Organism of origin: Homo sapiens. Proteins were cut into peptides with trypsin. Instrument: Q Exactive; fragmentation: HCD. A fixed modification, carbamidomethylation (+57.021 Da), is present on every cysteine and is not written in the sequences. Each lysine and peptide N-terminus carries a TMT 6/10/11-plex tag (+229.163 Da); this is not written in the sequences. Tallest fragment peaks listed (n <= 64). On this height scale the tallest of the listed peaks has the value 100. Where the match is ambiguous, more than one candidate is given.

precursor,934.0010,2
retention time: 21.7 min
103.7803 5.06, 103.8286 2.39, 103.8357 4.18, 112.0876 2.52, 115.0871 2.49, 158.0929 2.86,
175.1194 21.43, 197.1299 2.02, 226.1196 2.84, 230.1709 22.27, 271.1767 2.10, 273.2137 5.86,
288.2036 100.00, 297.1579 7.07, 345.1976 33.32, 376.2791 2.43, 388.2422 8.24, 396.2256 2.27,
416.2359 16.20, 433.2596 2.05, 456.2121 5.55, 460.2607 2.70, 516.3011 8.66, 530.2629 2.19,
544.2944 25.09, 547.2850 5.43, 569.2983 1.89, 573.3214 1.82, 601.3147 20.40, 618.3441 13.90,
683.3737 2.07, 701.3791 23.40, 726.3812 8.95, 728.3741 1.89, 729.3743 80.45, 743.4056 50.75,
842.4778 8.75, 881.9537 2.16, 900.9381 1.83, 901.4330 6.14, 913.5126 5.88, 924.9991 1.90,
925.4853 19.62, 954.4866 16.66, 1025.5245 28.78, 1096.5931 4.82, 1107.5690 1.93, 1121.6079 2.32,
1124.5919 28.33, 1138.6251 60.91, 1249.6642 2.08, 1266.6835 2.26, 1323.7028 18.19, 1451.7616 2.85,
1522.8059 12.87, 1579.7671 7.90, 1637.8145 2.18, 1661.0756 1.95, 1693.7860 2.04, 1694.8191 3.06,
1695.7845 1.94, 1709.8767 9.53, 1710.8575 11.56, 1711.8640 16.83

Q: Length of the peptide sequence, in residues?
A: It contains 16 residues.

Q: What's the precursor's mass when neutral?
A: Multiplying (m/z − 1.00728) by 2 gives a neutral mass of 1865.987 Da.

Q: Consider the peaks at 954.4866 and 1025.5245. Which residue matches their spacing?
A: The peaks are 71.0379 apart, matching alanine (A) with residue mass 71.0371.

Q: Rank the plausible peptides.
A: DAQGQPQAVPVSGDLR (firm)

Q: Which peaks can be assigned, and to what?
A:
175.12: y1
288.20: y2
547.29: y5
743.41: y7
842.48: y8
913.51: y9
1138.63: y11
1266.68: y12
1323.70: y13
1451.76: y14
726.38: y14++
1522.81: y15
345.20: b1
416.24: b2
544.29: b3
601.31: b4
729.37: b5
954.49: b7
1025.52: b8
1124.59: b9
158.09: y1-NH3
271.18: y2-NH3
530.26: y5-NH3
1121.61: y11-NH3
1249.66: y12-NH3
1107.57: b9-NH3
388.24: a2
516.30: a3
573.32: a4
701.38: a5
1096.59: a9
925.00: parent-H2O++
925.49: parent-NH3++
197.13: internal-VP
226.12: internal-QP
297.16: internal-PQA
396.23: internal-PQAV
456.21: internal-PVSGD
569.30: internal-PVSGDL
112.09: imm. R-NH3
230.17: tag ion

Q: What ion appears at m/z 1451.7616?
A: m/z 1451.7616 represents y14, namely the last 14 residues (QGQPQAVPVSGDLR), charge 1+.

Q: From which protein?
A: Tenascin-X (TNXB, P22105), residues 3298 to 3313.

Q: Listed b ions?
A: b1, b2, b3, b4, b5, b7, b8 and b9.

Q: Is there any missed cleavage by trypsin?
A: No site was missed.